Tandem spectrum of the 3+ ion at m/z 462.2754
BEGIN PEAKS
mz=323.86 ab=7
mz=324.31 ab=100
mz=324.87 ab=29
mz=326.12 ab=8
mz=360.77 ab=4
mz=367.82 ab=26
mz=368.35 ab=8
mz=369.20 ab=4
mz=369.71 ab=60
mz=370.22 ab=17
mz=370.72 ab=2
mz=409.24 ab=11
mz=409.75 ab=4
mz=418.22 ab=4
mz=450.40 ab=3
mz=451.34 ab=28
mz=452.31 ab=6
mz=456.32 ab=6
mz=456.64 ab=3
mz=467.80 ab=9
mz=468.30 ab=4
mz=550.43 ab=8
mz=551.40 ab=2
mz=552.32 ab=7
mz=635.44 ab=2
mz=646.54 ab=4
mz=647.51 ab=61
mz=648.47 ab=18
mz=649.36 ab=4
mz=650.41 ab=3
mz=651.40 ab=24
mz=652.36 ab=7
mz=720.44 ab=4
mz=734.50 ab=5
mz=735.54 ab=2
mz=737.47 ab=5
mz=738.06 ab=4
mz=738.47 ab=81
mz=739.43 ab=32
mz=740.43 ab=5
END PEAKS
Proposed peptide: [TMTpro]-SC[Carbamidomethyl]VSPVK[TMTpro]
Match confidence: 0.99
Also possible: -
PTMs: a TMTpro tag on the N-terminus, carbamidomethylation on C2 and a TMTpro tag on K7 | Chemical formula: C48[13C]14H107N11[15N]4O17S | Calculated mass: 1383.8041 Da | Precursor mass error: +0.2 ppm | Intensity explained: 80% | Neutral mass: 1383.804 Da
Fragment assignments:
324.31  y(3) 2+
367.82  y(4) 2+
369.71  b(4) 2+
409.24  b(5)-H2O 2+
418.22  b(5) 2+
451.34  y(1)
452.31  y(1) iso1
467.80  b(6) 2+
550.43  y(2)
551.40  y(2) iso1
552.32  b(2)
647.51  y(3)
648.47  y(3) iso1
651.40  b(3)
652.36  b(3) iso1
720.44  b(4)-H2O
734.50  y(4)
735.54  y(4) iso1
738.47  b(4)
739.43  b(4) iso1

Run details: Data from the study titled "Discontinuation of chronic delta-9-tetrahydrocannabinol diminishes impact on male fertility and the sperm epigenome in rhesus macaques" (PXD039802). This one is from Macaca mulatta. Experimental condition: run type: fraction series; material: seminal fluid; mixed conditions: pre-THC, moderate THC, heavy THC and post-discontinuation samples plus pooled reference. The peptides result from digestion with trypsin. The peptides were measured on Orbitrap Fusion. Fragment tolerance: 0.5 m/z.